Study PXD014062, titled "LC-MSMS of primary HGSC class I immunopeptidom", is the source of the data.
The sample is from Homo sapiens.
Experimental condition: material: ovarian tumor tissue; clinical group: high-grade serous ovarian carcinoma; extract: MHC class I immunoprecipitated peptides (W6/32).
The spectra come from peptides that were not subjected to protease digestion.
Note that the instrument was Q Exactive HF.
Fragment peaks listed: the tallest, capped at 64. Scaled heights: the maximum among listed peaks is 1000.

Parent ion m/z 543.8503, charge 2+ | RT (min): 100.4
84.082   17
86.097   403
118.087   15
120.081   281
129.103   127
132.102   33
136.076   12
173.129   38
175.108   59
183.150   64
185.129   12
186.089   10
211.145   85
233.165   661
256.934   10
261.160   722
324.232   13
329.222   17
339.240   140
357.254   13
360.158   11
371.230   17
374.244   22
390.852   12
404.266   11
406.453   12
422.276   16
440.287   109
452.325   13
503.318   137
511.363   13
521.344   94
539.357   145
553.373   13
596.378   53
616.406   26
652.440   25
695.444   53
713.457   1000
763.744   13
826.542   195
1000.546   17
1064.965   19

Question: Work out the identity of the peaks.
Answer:
118.087	y1 +V
175.108	y2 +G
503.318	y5 +KTV
616.406	y6 +I
713.457	y7 +P
826.542	y8 +L
261.160	b2 +FL
374.244	b3 +L
695.444	b6-NH3
233.165	a2
183.150	LP-CO internal
211.145	LP internal
324.232	LLP internal
339.240	PIK internal
440.287	PIKT internal
452.325	LPIK internal
539.357	PIKTV internal
596.378	PIKTVG internal
84.082	immonium K-NH3
86.097	immonium L/I
120.081	immonium F

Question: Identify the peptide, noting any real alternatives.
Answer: FLLPIKTVGV
Confidence: 99%

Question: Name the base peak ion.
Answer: At m/z 713.457 the ion is y7, which denotes the last 7 residues (PIKTVGV), charge 1+.

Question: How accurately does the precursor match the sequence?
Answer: Theory gives m/z 543.8497; the error is then +1.1 ppm.